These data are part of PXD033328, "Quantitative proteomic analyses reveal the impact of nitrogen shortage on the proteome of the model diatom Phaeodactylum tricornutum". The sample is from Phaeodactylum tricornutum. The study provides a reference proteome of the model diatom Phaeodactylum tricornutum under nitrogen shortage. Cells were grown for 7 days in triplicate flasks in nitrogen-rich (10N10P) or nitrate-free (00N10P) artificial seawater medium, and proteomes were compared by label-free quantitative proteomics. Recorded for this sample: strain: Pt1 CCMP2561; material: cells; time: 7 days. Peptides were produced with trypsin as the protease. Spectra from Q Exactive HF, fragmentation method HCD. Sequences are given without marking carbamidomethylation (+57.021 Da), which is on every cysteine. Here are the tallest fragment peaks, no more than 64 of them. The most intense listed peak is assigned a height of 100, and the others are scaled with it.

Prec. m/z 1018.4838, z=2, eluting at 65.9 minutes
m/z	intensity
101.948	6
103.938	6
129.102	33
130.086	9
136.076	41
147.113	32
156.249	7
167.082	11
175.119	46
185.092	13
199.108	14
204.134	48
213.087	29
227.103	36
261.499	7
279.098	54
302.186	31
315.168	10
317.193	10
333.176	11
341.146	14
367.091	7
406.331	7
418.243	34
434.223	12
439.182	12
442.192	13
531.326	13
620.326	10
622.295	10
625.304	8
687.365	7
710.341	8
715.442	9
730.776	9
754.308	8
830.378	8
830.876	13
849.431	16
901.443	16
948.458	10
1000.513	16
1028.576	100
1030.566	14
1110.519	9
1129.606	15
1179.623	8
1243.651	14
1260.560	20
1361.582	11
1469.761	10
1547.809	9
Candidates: {"(-17.03)-QNEPDPENTPTDAIITAAR": "very strong, 99%"}
Chemical formula: C85H134N24O34
Calculated monoisotopic mass: 2034.9494 Da
Precursor mass error: +1.8 ppm
Matched intensity: 31%
Cleavages seen: 9 of 18
Explained peaks:
101.948	6	unassigned
103.938	6	unassigned
129.102	33	unassigned
130.086	9	unassigned
136.076	41	unassigned
147.113	32	unassigned
156.249	7	unassigned
167.082	11	unassigned
175.119	46	y1
185.092	13	unassigned
199.108	14	unassigned
204.134	48	unassigned
213.087	29	unassigned
227.103	36	unassigned
261.499	7	unassigned
279.098	54	unassigned
302.186	31	unassigned
315.168	10	unassigned
317.193	10	y3
333.176	11	unassigned
341.146	14	int(NEP)
367.091	7	unassigned
406.331	7	unassigned
418.243	34	y4
434.223	12	unassigned
439.182	12	int(EPDP)
442.192	13	int(PENT)
531.326	13	y5
620.326	10	unassigned
622.295	10	unassigned
625.304	8	unassigned
687.365	7	unassigned
710.341	8	unassigned
715.442	9	y7
730.776	9	unassigned
754.308	8	unassigned
830.378	8	unassigned
830.876	13	unassigned
849.431	16	unassigned
901.443	16	unassigned
948.458	10	unassigned
1000.513	16	unassigned
1028.576	100	y10
1030.566	14	unassigned
1110.519	9	unassigned
1129.606	15	y11
1179.623	8	unassigned
1243.651	14	y12
1260.560	20	unassigned
1361.582	11	unassigned
1469.761	10	y14
1547.809	9	unassigned